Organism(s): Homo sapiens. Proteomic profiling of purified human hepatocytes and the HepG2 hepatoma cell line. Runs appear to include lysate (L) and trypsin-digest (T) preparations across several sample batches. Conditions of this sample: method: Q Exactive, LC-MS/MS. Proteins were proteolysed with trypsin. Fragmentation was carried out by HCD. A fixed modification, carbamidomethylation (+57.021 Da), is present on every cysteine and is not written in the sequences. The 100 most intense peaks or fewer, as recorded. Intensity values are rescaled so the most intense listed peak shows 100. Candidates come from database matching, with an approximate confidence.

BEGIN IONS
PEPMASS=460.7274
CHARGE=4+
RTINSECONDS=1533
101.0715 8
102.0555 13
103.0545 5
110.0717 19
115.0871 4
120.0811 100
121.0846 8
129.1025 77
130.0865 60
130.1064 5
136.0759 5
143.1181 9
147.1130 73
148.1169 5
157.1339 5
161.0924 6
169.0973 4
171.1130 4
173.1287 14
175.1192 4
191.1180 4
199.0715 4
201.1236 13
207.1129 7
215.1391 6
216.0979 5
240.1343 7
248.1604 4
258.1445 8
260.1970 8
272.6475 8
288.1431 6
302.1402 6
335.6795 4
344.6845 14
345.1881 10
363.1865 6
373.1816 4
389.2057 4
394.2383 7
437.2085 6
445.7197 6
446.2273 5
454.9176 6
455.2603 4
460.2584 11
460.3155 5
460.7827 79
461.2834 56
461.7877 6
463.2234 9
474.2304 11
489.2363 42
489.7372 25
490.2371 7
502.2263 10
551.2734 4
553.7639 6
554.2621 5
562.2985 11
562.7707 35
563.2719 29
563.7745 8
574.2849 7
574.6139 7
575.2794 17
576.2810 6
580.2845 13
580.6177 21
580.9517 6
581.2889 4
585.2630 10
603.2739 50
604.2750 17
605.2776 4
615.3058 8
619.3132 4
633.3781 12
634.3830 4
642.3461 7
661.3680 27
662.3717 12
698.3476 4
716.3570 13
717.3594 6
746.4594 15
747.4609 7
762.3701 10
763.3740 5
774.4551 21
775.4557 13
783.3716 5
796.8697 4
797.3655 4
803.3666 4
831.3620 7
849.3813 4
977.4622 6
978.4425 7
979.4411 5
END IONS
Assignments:
- imm F, 120.0811
- y1-H2O, 129.1025
- y1, 147.1130
- y1-NH3, 130.0865
- b5, 603.2739
- y8²⁺, 489.2363
- y9²⁺, 562.7707
- y9²⁺ 13C, 563.2719
- y8²⁺ 13C, 489.7372
- y14³⁺ 13C, 580.6177
- a5, 575.2794
- b5 13C, 604.2750
- b6, 716.3570
- y14³⁺, 580.2845
- imm E, 102.0555
- b4, 474.2304
- y6, 762.3701
- internal SREE, 502.2263
- b5-H2O, 585.2630
- y2-H2O, 258.1445
- y9²⁺ 13C2, 563.7745
- imm F 13C, 121.0846
- imm Q, 101.0715
- y8²⁺ 13C2, 490.2371
- y3, 363.1865
- y9-H2O²⁺, 553.7639
- y8, 977.4622
- b6 13C, 717.3594
- a2, 161.0924
- y14³⁺ 13C2, 580.9517
- y7²⁺, 445.7197
- y7-NH3²⁺, 437.2085
- a5 13C, 576.2810
- b5²⁺, 302.1402
- y9-H2O²⁺ 13C, 554.2621
- y1 13C, 148.1169
- y1-H2O 13C, 130.1064
- y6 13C, 763.3740
- internal SQ, 216.0979
- y14³⁺ 13C3, 581.2889
- b5 13C2, 605.2776
- y13³⁺, 551.2734
- y6-NH3²⁺, 373.1816
- y10²⁺, 619.3132
- b6-H2O, 698.3476
Putative peptide: TSREEIFSQNRESEK [0.99]
Mods: none | Formula: C75H122N24O30 | Calculated mass: 1838.8759 Da | Share of listed intensity explained: 58% | Backbone bonds with an ion: 10 of 14